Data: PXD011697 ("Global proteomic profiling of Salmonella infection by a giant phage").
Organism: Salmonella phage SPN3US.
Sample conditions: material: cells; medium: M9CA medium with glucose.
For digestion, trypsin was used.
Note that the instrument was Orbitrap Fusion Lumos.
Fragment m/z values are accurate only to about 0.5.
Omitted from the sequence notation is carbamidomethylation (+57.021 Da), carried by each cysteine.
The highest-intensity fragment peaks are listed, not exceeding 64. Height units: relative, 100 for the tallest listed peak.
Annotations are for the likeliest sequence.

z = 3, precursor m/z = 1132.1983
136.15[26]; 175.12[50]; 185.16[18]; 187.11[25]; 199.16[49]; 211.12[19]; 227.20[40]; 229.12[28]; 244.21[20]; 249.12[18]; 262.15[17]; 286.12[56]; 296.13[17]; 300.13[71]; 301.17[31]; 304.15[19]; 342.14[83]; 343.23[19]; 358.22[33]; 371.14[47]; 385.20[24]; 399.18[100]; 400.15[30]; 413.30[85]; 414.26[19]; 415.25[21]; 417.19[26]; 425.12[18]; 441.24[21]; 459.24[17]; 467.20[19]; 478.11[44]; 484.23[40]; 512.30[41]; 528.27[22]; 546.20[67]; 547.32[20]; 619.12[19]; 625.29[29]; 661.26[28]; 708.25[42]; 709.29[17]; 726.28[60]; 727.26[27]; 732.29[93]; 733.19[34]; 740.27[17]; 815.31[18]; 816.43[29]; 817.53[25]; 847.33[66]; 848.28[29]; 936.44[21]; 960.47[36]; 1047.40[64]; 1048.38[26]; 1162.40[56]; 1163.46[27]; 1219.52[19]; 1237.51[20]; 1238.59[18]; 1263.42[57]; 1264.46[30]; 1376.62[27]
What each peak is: 175.12 (y1 +R), 304.15 (y2 +E), 417.19 (y3 +L), 546.20 (y4 +E), 661.26 (y5 +D), 732.29 (y6 +A), 847.33 (y7 +D), 960.47 (y8 +L), 1047.40 (y9 +S), 1162.40 (y10 +D), 1263.42 (y11 +T), 1376.62 (y12 +L), 227.20 (b2 +IL), 342.14 (b3 +D), 413.30 (b4 +A), 512.30 (b5 +V), 1237.51 (b12), 619.12 (b12^2+), 528.27 (y4-18), 1219.52 (b12-18), 199.16 (a2), 385.20 (a4), 136.15 (immonium Y), 414.26 (b4 isotope), 547.32 (y4 isotope), 733.19 (y6 isotope), 1048.38 (y9 isotope), 1163.46 (y10 isotope), 1238.59 (b12 isotope), 1264.46 (y11 isotope)
Peptide call: ILDAVPAGHDFTPLM(ox)TCYLTDSLDADELER [99%]
Molecular formula: C147H228N36O52S2 | Calculated mass: 3393.5745 Da | Mass error: -0.4 ppm | Explained intensity: 53% | Backbone bonds with an ion: 17 of 29